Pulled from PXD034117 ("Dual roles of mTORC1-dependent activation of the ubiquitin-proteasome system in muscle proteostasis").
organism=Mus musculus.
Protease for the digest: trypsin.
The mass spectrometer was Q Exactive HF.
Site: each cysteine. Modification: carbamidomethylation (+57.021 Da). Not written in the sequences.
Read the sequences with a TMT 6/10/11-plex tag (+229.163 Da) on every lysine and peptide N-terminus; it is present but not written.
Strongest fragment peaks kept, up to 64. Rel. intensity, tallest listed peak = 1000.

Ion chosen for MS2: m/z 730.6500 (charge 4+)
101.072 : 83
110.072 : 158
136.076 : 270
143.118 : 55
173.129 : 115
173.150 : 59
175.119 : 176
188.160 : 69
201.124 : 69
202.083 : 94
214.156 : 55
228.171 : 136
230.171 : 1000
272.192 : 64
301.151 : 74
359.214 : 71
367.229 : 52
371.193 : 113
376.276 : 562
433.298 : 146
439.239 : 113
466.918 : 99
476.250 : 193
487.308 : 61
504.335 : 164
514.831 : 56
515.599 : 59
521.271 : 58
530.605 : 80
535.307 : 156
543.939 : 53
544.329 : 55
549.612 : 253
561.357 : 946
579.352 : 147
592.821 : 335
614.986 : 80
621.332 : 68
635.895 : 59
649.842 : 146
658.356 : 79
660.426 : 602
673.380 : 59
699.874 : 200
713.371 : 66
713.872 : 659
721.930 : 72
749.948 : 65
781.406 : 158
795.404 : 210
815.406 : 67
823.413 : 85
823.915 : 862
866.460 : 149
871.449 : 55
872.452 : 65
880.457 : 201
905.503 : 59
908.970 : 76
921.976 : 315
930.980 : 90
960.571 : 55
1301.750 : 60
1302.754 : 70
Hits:
  ETHKDDGGQYGITVSNVVGQK - firm, 99%
Modifications: only the fixed ones; Calculated monoisotopic mass: 2918.5706 Da; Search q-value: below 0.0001; Order not shown by the fragments: T2-D5, S15-V17
Fragment annotation: 230.171 (intact tag), 561.357 (y3), 823.915 (b11++), 713.872 (b9++), 660.426 (y4), 376.276 (y1), 592.821 (b6++), 921.976 (b13-H2O++), 136.076 (imm. Y), 549.612 (b11+++), 795.404 (b10++), 880.457 (b12++), 476.250 (b9+++), 504.335 (y2), 110.072 (imm. H), 535.307 (b5++), 649.842 (b8++), 173.129 (int TV-CO), 202.083 (int SN), 930.980 (b13++), 101.072 (imm. Q), 530.605 (b10+++), 301.151 (int VSN), 359.214 (b1), 201.124 (int TV), 621.332 (b7++), 815.406 (b11-NH3++), 487.308 (y2-NH3), 960.571 (y7), 544.329 (y3-NH3), 871.449 (b12-H2O++)